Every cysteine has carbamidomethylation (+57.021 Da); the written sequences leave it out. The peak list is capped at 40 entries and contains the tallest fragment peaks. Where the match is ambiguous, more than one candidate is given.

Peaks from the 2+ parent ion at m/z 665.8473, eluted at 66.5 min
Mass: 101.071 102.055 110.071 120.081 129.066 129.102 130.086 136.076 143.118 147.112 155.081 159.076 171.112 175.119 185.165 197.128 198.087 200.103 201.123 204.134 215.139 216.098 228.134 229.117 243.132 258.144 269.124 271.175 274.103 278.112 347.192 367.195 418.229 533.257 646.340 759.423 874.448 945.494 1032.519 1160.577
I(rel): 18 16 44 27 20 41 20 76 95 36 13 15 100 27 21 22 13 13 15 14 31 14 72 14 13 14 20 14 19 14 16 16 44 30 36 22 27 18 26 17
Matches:
1. VAGASADILDAAEK: 0.99
Chemical formula: C56H95N15O22; Bond coverage: 11 of 13; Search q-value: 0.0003; Neutral mass: 1329.680 Da; Residues the ladder does not order: V1-A2, A12-E13
Fragment ions:
| m/z | ion |
|---|---|
| 171.112 | b2 |
| 143.118 | a2 |
| 228.134 | b3 |
| 418.229 | y4 |
| 129.102 | y1-H2O |
| 646.340 | y6 |
| 147.112 | y1 |
| 533.257 | y5 |
| 874.448 | y8 |
| 1032.519 | y10 |
| 759.423 | y7 |
| 130.086 | y1-NH3 |
| 129.066 | internal-AG |
| 274.103 | internal-SAD |
| 101.071 | internal-AG-CO |
| 945.494 | y9 |
| 1160.577 | y12 |
| 347.192 | y3 |
| 102.055 | Imm-E |
| 159.076 | internal-AS |
| 201.123 | internal-DI-CO |
| 229.117 | internal-DI |
| 258.144 | y2-H2O |
| 216.098 | internal-GAS |
| 198.087 | internal-GAS-H2O |
| 200.103 | internal-AGA |

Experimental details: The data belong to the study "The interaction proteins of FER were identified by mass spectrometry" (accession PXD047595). The sample originates from Arabidopsis thaliana. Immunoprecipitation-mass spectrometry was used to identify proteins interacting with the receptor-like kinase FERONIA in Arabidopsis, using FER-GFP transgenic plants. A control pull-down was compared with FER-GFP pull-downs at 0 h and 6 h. Experimental condition: genotype: FER-GFP transgenic; treatment: FER-GFP pull-down. Digestion protease: trypsin. Instrument = Q Exactive Plus; fragmentation = HCD.